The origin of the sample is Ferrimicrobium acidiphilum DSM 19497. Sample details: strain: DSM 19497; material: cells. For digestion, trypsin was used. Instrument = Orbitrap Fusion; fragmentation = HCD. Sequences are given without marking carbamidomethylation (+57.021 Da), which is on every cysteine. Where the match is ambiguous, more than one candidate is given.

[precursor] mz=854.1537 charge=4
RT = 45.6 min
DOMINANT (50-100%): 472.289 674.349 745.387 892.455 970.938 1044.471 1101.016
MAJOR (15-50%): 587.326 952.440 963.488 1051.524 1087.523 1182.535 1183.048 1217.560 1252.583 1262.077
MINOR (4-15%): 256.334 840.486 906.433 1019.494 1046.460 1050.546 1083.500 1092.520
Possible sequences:
1. NHDELTLEMVTDQEREFLYSAFASDPISR, very likely, 90%
Modified residues: none | Molecular formula: C148H225N39O52S | Monoisotopic mass: 3412.5881 Da | Explained intensity: 74% | Backbone bonds with an ion: 9 of 28 | Species: Ferrimicrobium acidiphilum | Observed mass: 3412.586 Da
Identified fragments:
  472.289 y4
  674.349 y6 +SD
  745.387 y7 +A
  892.455 y8 +F
  963.488 y9 +A
  952.440 b8
  970.938 b16++
  1044.471 b17++ +F
  1101.016 b18++ +L
  1217.560 b20-NH3++
  1252.583 b21-H2O++